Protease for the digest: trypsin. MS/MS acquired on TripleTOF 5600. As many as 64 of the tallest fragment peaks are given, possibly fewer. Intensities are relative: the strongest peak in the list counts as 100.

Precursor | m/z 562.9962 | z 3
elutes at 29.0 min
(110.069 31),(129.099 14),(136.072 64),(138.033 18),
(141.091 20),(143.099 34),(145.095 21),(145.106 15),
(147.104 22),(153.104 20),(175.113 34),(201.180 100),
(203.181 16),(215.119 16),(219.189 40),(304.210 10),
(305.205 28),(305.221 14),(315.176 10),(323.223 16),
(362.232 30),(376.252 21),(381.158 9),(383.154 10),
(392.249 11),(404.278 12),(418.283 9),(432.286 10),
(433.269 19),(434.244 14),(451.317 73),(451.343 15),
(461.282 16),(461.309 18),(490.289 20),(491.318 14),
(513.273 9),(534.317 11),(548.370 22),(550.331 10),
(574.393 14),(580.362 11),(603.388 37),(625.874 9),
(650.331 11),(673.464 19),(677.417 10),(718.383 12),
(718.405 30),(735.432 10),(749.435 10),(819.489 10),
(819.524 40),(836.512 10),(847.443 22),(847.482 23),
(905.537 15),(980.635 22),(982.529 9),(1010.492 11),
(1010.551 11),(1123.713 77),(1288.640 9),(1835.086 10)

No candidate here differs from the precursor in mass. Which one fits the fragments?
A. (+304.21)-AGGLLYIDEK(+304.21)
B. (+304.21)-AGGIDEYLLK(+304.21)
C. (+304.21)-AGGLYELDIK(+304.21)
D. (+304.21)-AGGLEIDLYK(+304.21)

B = (+304.21)-AGGIDEYLLK(+304.21).

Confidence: very strong
Peak identities:
451.317,y(1)
376.252,b(1)
433.269,b(2)
490.289,b(3)
603.388,b(4)
718.405,b(5)
847.443,b(6)
1010.492,b(7)